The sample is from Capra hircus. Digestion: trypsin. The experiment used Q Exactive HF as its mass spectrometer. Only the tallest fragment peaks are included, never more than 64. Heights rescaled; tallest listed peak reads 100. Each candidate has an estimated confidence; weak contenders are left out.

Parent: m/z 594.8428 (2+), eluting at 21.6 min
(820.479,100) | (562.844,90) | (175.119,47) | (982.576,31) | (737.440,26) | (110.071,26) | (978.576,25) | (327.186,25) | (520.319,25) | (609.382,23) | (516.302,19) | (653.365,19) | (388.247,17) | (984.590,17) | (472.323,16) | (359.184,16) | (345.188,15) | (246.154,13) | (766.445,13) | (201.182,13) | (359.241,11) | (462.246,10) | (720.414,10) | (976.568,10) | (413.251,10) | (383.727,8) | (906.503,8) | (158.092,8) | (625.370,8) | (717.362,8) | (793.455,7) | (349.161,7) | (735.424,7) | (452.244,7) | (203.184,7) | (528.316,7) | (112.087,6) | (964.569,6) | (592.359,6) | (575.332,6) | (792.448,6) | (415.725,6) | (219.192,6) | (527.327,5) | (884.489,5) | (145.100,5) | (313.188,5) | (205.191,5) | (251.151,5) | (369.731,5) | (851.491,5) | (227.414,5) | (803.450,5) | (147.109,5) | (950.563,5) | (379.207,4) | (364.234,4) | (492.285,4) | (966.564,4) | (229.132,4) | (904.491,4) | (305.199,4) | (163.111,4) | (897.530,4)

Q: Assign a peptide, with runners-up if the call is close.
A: (itraq8)-M(ox)QHLIAR
Conf.: very high, 99%

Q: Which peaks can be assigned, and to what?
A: 110.071 -> immonium H, 112.087 -> immonium R-NH3, 158.092 -> y1-NH3, 175.119 -> y1, 229.132 -> y2-NH3, 246.154 -> y2, 305.199 -> y5++, 359.241 -> y3, 364.234 -> HLI internal, 379.207 -> QHL internal, 415.725 -> b4++, 452.244 -> b1, 472.323 -> y4, 562.844 -> parent-CH4SO++, 592.359 -> y5-NH3, 609.382 -> y5, 653.365 -> b3-CH4SO, 717.362 -> b3, 720.414 -> y6-NH3, 737.440 -> y6, 766.445 -> b4-CH4SO, 950.563 -> b6-CH4SO

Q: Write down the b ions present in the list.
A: b1, b3 and b4.

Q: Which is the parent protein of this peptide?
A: Pyruvate kinase (PKM, A0A452ET82), residues 377 to 383.

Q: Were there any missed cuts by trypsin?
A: Missed cleavages: none.

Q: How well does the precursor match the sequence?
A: Calc. m/z 594.8449, error -3.5 ppm.